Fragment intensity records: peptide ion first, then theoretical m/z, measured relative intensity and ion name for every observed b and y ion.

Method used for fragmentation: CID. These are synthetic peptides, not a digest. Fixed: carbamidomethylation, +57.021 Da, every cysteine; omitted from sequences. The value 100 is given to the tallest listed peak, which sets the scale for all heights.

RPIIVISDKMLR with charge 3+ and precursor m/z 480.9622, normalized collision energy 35
m/z 579.3977 intensidad 100 "b5"
m/z 749.3975 intensidad 73 "y6"
m/z 419.2435 intensidad 51 "y3"
m/z 692.4818 intensidad 36 "b6"
m/z 375.2024 intensidad 29 "y6 2+"
m/z 274.1729 intensidad 29 "y4 2+"
m/z 547.3384 intensidad 28 "y4"
m/z 662.3654 intensidad 28 "y5"
m/z 431.7444 intensidad 23 "y7 2+"
m/z 642.8890 intensidad 22 "y11 2+"
m/z 288.2030 intensidad 19 "y2"
m/z 894.5407 intensidad 18 "b8"
m/z 862.4815 intensidad 18 "y7"
m/z 577.3417 intensidad 16 "b10 2+"
m/z 367.2452 intensidad 15 "b3"
m/z 511.8215 intensidad 15 "b9 2+"
m/z 175.1190 intensidad 14 "y1"
m/z 481.2786 intensidad 11 "y8 2+"
m/z 633.8837 intensidad 10 "b11 2+"
m/z 331.6863 intensidad 8 "y5 2+"
m/z 779.5138 intensidad 6 "b7"
m/z 390.2605 intensidad 6 "b7 2+"
m/z 290.2025 intensidad 5 "b5 2+"
m/z 346.7445 intensidad 4 "b6 2+"
m/z 537.8206 intensidad 3 "y9 2+"
m/z 961.5499 intensidad 3 "y8"
m/z 594.3627 intensidad 3 "y10 2+"
m/z 254.1611 intensidad 2 "b2"
m/z 1022.6357 intensidad 1 "b9"
m/z 1074.6340 intensidad 1 "y9"
m/z 210.1254 intensidad 1 "y3 2+"
m/z 480.3293 intensidad 1 "b4"
m/z 184.1263 intensidad 1 "b3 2+"
m/z 1187.7180 intensidad 1 "y10"

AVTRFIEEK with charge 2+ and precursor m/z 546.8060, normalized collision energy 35
m/z 817.4567 intensidad 100 "b7"
m/z 946.4993 intensidad 37 "b8"
m/z 276.1554 intensidad 26 "y2"
m/z 688.4141 intensidad 22 "b6"
m/z 461.7533 intensidad 8 "y7 2+"
m/z 922.4993 intensidad 8 "y7"
m/z 518.2820 intensidad 5 "y4"
m/z 575.3300 intensidad 5 "b5"
m/z 428.2616 intensidad 5 "b4"
m/z 405.1980 intensidad 5 "y3"
m/z 511.2875 intensidad 4 "y8 2+"
m/z 665.3505 intensidad 3 "y5"
m/z 171.1128 intensidad 2 "b2"
m/z 821.4516 intensidad 1 "y6"
m/z 473.7533 intensidad 1 "b8 2+"
m/z 411.2294 intensidad 1 "y6 2+"
m/z 409.2320 intensidad 1 "b7 2+"
m/z 272.1605 intensidad 1 "b3"
m/z 333.1789 intensidad 1 "y5 2+"
m/z 288.1686 intensidad 1 "b5 2+"
m/z 1021.5677 intensidad 1 "y8"

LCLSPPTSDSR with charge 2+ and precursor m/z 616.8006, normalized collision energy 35
m/z 759.3632 intensidad 100 "y7"
m/z 846.3952 intensidad 56 "y8"
m/z 959.4792 intensidad 52 "y9"
m/z 474.2381 intensidad 35 "b4"
m/z 274.1220 intensidad 27 "b2"
m/z 387.2061 intensidad 16 "b3"
m/z 560.2586 intensidad 11 "y10 2+"
m/z 971.4503 intensidad 7 "b9"
m/z 262.1510 intensidad 5 "y2"
m/z 662.3104 intensidad 4 "y6"
m/z 380.1852 intensidad 4 "y7 2+"
m/z 769.3913 intensidad 3 "b7"
m/z 464.2100 intensidad 2 "y4"
m/z 571.2908 intensidad 2 "b5"
m/z 480.2433 intensidad 2 "y9 2+"
m/z 377.1779 intensidad 1 "y3"
m/z 856.4233 intensidad 1 "b8"
m/z 565.2576 intensidad 1 "y5"
m/z 1058.4823 intensidad 1 "b10"
m/z 175.1190 intensidad 1 "y1"
m/z 668.3436 intensidad 1 "b6"
m/z 1119.5099 intensidad 1 "y10"

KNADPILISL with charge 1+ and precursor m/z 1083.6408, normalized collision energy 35
m/z 865.5142 intensidad 100 "b8"
m/z 655.4389 intensidad 35 "y6"
m/z 752.4301 intensidad 25 "b7"
m/z 952.5462 intensidad 25 "b9"
m/z 639.3461 intensidad 11 "b6"
m/z 429.2092 intensidad 9 "b4"
m/z 955.5459 intensidad 1 "y9"
m/z 445.3021 intensidad 1 "y4"
m/z 770.4658 intensidad 1 "y7"
m/z 841.5029 intensidad 1 "y8"
m/z 526.2620 intensidad 1 "b5"
m/z 314.1823 intensidad 1 "b3"
m/z 332.2180 intensidad 1 "y3"
m/z 558.3861 intensidad 1 "y5"

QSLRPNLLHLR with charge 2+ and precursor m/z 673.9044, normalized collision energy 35
m/z 862.5258 intensidad 100 "y7"
m/z 651.4301 intensidad 51 "y5"
m/z 922.5469 intensidad 39 "b8"
m/z 530.3065 intensidad 38 "b9 2+"
m/z 1172.6898 intensidad 34 "b10"
m/z 586.8486 intensidad 17 "b10 2+"
m/z 485.2831 intensidad 14 "b4"
m/z 425.2619 intensidad 14 "y3"
m/z 1059.6058 intensidad 13 "b9"
m/z 609.8751 intensidad 13 "y10 2+"
m/z 566.3591 intensidad 12 "y9 2+"
m/z 538.3460 intensidad 9 "y4"
m/z 509.8171 intensidad 8 "y8 2+"
m/z 809.4628 intensidad 7 "b7"
m/z 288.2030 intensidad 7 "y2"
m/z 431.7665 intensidad 6 "y7 2+"
m/z 696.3787 intensidad 5 "b6"
m/z 326.2187 intensidad 4 "y5 2+"
m/z 329.1819 intensidad 3 "b3"
m/z 765.4730 intensidad 3 "y6"
m/z 405.2350 intensidad 3 "b7 2+"
m/z 582.3358 intensidad 2 "b5"
m/z 383.2401 intensidad 1 "y6 2+"
m/z 1018.6268 intensidad 1 "y8"
m/z 1218.7429 intensidad 1 "y10"
m/z 216.0979 intensidad 1 "b2"
m/z 1131.7109 intensidad 1 "y9"

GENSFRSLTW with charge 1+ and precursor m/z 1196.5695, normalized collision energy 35
m/z 1010.5054 intensidad 100 "y8"
m/z 992.4796 intensidad 17 "b9"
m/z 691.3158 intensidad 13 "b6"
m/z 809.4304 intensidad 5 "y6"
m/z 896.4625 intensidad 5 "y7"
m/z 778.3478 intensidad 5 "b7"
m/z 891.4319 intensidad 4 "b8"
m/z 535.2147 intensidad 2 "b5"
m/z 662.3621 intensidad 2 "y5"
m/z 1139.5480 intensidad 1 "y9"
m/z 388.1463 intensidad 1 "b4"
m/z 506.2609 intensidad 1 "y4"
m/z 419.2289 intensidad 1 "y3"

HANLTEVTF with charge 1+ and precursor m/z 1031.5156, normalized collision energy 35
m/z 765.3890 intensidad 100 "b7"
m/z 866.4366 intensidad 58 "b8"
m/z 666.3206 intensidad 29 "b6"
m/z 436.2303 intensidad 10 "b4"
m/z 537.2780 intensidad 8 "b5"
m/z 823.4196 intensidad 4 "y7"
m/z 323.1462 intensidad 4 "b3"
m/z 596.2926 intensidad 1 "y5"
m/z 709.3767 intensidad 1 "y6"
m/z 366.2024 intensidad 1 "y3"
m/z 495.2449 intensidad 1 "y4"

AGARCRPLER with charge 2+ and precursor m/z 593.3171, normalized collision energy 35
m/z 557.7985 intensidad 100 "y9 2+"
m/z 385.1979 intensidad 82 "b7 2+"
m/z 529.2878 intensidad 71 "y8 2+"
m/z 506.2613 intensidad 69 "b9 2+"
m/z 1057.5684 intensidad 57 "y8"
m/z 1011.5153 intensidad 56 "b9"
m/z 415.7187 intensidad 53 "y6 2+"
m/z 830.4301 intensidad 50 "y6"
m/z 175.1190 intensidad 38 "y1"
m/z 514.2984 intensidad 38 "y4"
m/z 516.2347 intensidad 37 "b5"
m/z 769.3886 intensidad 33 "b7"
m/z 417.2456 intensidad 28 "y3"
m/z 672.3358 intensidad 25 "b6"
m/z 670.3995 intensidad 23 "y5"
m/z 441.7400 intensidad 20 "b8 2+"
m/z 356.2041 intensidad 15 "b4"
m/z 200.1030 intensidad 7 "b3"
m/z 304.1616 intensidad 6 "y2"
m/z 986.5312 intensidad 6 "y7"
m/z 882.4727 intensidad 4 "b8"
m/z 1114.5898 intensidad 1 "y9"

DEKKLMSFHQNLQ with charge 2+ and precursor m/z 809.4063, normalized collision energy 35
m/z 736.3718 intensidad 100 "b12 2+"
m/z 687.3715 intensidad 30 "y11 2+"
m/z 745.3913 intensidad 28 "b6"
m/z 751.8928 intensidad 27 "y12 2+"
m/z 614.3508 intensidad 20 "b5"
m/z 679.8297 intensidad 19 "b11 2+"
m/z 639.3209 intensidad 18 "y5"
m/z 786.3893 intensidad 12 "y6"
m/z 501.2667 intensidad 6 "b4"
m/z 502.2620 intensidad 5 "y4"
m/z 623.3240 intensidad 5 "y10 2+"
m/z 373.1718 intensidad 2 "b3"
m/z 373.1993 intensidad 2 "b6 2+"
m/z 260.1605 intensidad 2 "y2"
m/z 374.2034 intensidad 2 "y3"
m/z 559.2766 intensidad 1 "y9 2+"
m/z 245.0768 intensidad 1 "b2"
m/z 437.2143 intensidad 1 "y7 2+"
m/z 490.2495 intensidad 1 "b8 2+"

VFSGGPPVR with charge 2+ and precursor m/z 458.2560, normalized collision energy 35
m/z 669.3679 intensidad 100 "y7"
m/z 247.1441 intensidad 32 "b2"
m/z 468.2929 intensidad 16 "y4"
m/z 582.3358 intensidad 13 "y6"
m/z 448.2191 intensidad 9 "b5"
m/z 525.3143 intensidad 8 "y5"
m/z 334.1761 intensidad 8 "b3"
m/z 234.6501 intensidad 6 "y4 2+"
m/z 335.1876 intensidad 4 "y7 2+"
m/z 408.7218 intensidad 4 "y8 2+"
m/z 816.4363 intensidad 3 "y8"
m/z 391.1976 intensidad 2 "b4"
m/z 741.3930 intensidad 2 "b8"
m/z 175.1190 intensidad 2 "y1"
m/z 371.2401 intensidad 1 "y3"
m/z 263.1608 intensidad 1 "y5 2+"
m/z 545.2719 intensidad 1 "b6"
m/z 274.1874 intensidad 1 "y2"
m/z 642.3246 intensidad 1 "b7"
m/z 291.6715 intensidad 1 "y6 2+"

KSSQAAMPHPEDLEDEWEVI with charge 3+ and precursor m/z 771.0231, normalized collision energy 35
m/z 1040.9495 intensidad 100 "b18 2+"
m/z 883.3885 intensidad 25 "b16 2+"
m/z 1090.4836 intensidad 18 "b19 2+"
m/z 976.4282 intensidad 17 "b17 2+"
m/z 1091.9835 intensidad 9 "y19 2+"
m/z 696.8325 intensidad 3 "b13 2+"
m/z 640.2904 intensidad 3 "b12 2+"
m/z 818.8672 intensidad 3 "b15 2+"
m/z 704.3396 intensidad 2 "b7"
m/z 804.3648 intensidad 1 "y13 2+"
m/z 755.8384 intensidad 1 "y12 2+"
m/z 231.1703 intensidad 1 "y2"
m/z 1032.4884 intensidad 1 "y8"
m/z 801.3923 intensidad 1 "b8"
m/z 573.2991 intensidad 1 "b6"
m/z 360.2129 intensidad 1 "y3"
m/z 546.2922 intensidad 1 "y4"
m/z 675.3348 intensidad 1 "y5"
m/z 1035.5040 intensidad 1 "b10"
m/z 938.4512 intensidad 1 "b9"
m/z 940.9222 intensidad 1 "y16 2+"
m/z 502.2620 intensidad 1 "b5"
m/z 869.8851 intensidad 1 "y14 2+"
m/z 905.4036 intensidad 1 "y15 2+"
m/z 919.4044 intensidad 1 "y7"
m/z 790.3618 intensidad 1 "y6"
m/z 1048.4675 intensidad 1 "y18 2+"
m/z 518.2557 intensidad 1 "b10 2+"
m/z 431.2249 intensidad 1 "b4"
m/z 401.1998 intensidad 1 "b8 2+"
m/z 1164.5466 intensidad 1 "b11"
m/z 1279.5736 intensidad 1 "b12"
m/z 1147.5154 intensidad 1 "y9"
m/z 303.1663 intensidad 1 "b3"
m/z 287.1532 intensidad 1 "b6 2+"
m/z 1392.6576 intensidad 1 "b13"
m/z 1373.6107 intensidad 1 "y11"

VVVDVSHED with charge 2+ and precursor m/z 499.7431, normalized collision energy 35
m/z 800.3421 intensidad 100 "y7"
m/z 199.1441 intensidad 34 "b2"
m/z 701.2737 intensidad 26 "y6"
m/z 487.1783 intensidad 19 "y4"
m/z 400.6747 intensidad 10 "y7 2+"
m/z 413.2395 intensidad 10 "b4"
m/z 433.2243 intensidad 9 "b8 2+"
m/z 298.2125 intensidad 8 "b3"
m/z 586.2467 intensidad 6 "y5"
m/z 512.3079 intensidad 6 "b5"
m/z 400.1463 intensidad 5 "y3"
m/z 599.3399 intensidad 3 "b6"
m/z 736.3988 intensidad 3 "b7"
m/z 865.4414 intensidad 2 "b8"
m/z 899.4105 intensidad 2 "y8"
m/z 244.0928 intensidad 2 "y4 2+"
m/z 450.2089 intensidad 1 "y8 2+"
m/z 263.0874 intensidad 1 "y2"
m/z 351.1405 intensidad 1 "y6 2+"

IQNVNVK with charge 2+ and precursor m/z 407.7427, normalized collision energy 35
m/z 573.3355 intensidad 100 "y5"
m/z 242.1499 intensidad 32 "b2"
m/z 701.3940 intensidad 16 "y6"
m/z 351.2007 intensidad 10 "y6 2+"
m/z 459.2926 intensidad 7 "y4"
m/z 360.2242 intensidad 5 "y3"
m/z 356.1928 intensidad 4 "b3"
m/z 668.3726 intensidad 3 "b6"
m/z 147.1128 intensidad 2 "y1"
m/z 455.2613 intensidad 2 "b4"
m/z 246.1812 intensidad 2 "y2"
m/z 569.3042 intensidad 1 "b5"
m/z 287.1714 intensidad 1 "y5 2+"
m/z 230.1499 intensidad 1 "y4 2+"

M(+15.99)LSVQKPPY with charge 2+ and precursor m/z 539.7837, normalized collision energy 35
m/z 376.1867 intensidad 100 "y3"
m/z 632.3402 intensidad 78 "y5"
m/z 703.3807 intensidad 60 "b6"
m/z 504.2816 intensidad 55 "y4"
m/z 818.4407 intensidad 47 "y7"
m/z 261.1267 intensidad 42 "b2"
m/z 575.2858 intensidad 34 "b5"
m/z 731.4086 intensidad 33 "y6"
m/z 447.2272 intensidad 22 "b4"
m/z 800.4335 intensidad 22 "b7"
m/z 279.1339 intensidad 20 "y2"
m/z 449.2468 intensidad 18 "b8 2+"
m/z 348.1588 intensidad 12 "b3"
m/z 466.2660 intensidad 4 "y8 2+"
m/z 352.1940 intensidad 4 "b6 2+"
m/z 182.0812 intensidad 3 "y1"
m/z 400.7204 intensidad 3 "b7 2+"
m/z 366.2080 intensidad 3 "y6 2+"
m/z 931.5247 intensidad 2 "y8"
m/z 897.4863 intensidad 1 "b8"